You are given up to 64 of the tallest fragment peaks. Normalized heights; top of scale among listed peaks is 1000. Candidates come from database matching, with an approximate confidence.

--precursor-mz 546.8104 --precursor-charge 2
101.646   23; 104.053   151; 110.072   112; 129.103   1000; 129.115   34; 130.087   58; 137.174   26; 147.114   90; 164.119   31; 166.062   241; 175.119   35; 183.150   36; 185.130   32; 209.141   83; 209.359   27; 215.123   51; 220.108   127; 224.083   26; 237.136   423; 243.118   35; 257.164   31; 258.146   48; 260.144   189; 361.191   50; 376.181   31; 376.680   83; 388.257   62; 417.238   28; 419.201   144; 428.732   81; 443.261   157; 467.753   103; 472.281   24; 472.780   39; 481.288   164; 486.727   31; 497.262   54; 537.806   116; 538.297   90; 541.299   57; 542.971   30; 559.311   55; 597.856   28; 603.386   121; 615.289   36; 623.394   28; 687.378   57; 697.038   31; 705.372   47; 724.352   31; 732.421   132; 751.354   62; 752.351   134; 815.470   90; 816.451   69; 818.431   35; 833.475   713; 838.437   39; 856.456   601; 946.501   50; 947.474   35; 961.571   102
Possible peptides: {"MKTESKLQK": "very strong"}
Molecular formula: C46H85N13O15S
Theoretical neutral mass: 1091.6009 Da
Protein: Methylenetetrahydrofolate reductase (SAMN02745219_00964, A0A1M6DLP4)
Protein positions: 1-9
Observed mass: 1091.606 Da
Ion assignments: 129.103 y1-18 | 833.475 y7 | 260.144 b2 | 481.288 y8^2+ | 104.053 imm(M) | 732.421 y6 | 603.386 y5 | 537.806 prec-18^2+ | 961.571 y8 | 815.470 y7-18 | 147.114 y1 | 538.297 prec-17^2+ | 816.451 y7-17 | 388.257 y3 | 130.087 y1-17 | 946.501 b8 | 361.191 b3 | 258.146 y2-17 | 705.372 b6 | 472.780 y8-17^2+ | 243.118 b2-17 | 257.164 y2-18 | 417.238 y7^2+ | 472.281 y8-18^2+

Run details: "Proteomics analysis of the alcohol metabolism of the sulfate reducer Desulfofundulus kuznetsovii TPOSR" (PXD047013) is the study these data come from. The sample was sourced from Desulfofundulus sp. TPOSR. Proteolysis: trypsin. Instrument: Orbitrap Exploris 480; fragmentation: HCD.